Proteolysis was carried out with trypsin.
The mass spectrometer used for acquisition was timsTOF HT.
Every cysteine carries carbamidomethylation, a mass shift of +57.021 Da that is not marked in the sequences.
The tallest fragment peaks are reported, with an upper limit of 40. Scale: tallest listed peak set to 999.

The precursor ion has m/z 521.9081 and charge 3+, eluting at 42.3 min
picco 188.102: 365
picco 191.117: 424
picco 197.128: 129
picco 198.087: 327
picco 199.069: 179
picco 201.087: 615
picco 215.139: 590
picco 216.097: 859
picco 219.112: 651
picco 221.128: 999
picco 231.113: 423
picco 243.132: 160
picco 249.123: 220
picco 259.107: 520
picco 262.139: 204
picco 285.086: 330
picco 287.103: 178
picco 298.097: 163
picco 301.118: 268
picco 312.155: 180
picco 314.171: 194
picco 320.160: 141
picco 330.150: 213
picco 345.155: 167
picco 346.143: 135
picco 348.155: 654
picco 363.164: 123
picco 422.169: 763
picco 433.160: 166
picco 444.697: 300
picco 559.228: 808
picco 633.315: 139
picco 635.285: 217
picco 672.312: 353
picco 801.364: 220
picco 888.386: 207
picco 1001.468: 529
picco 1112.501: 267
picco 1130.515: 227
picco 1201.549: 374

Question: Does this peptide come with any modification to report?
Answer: Yes. What should be reported: deamidation on Q5.

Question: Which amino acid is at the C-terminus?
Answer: K, that is, lysine.

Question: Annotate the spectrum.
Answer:
221.13 → TF-CO internal
216.10 → b2
559.23 → y4
422.17 → y3
348.16 → FAQ[+0.9840] internal
219.11 → FA internal
201.09 → AQ[+0.9840] internal
215.14 → Q[+0.9840]L-CO internal
1001.47 → y8
191.12 → FA-CO internal
231.11 → TF-H2O internal
1201.55 → y10
188.10 → a2
672.31 → y5
198.09 → b2-H2O
444.70 → y7^2+
1112.50 → y9-H2O
1130.52 → y9
249.12 → TF internal
888.39 → y7
262.14 → y2
314.17 → AQ[+0.9840]L internal
199.07 → b2-NH3
345.16 → b3-H2O
298.10 → HC internal
243.13 → Q[+0.9840]L internal
320.16 → TFA internal
346.14 → b3-NH3
363.16 → b3

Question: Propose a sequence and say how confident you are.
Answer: NTFAQ[+0.9840]LSELHCDK [very high]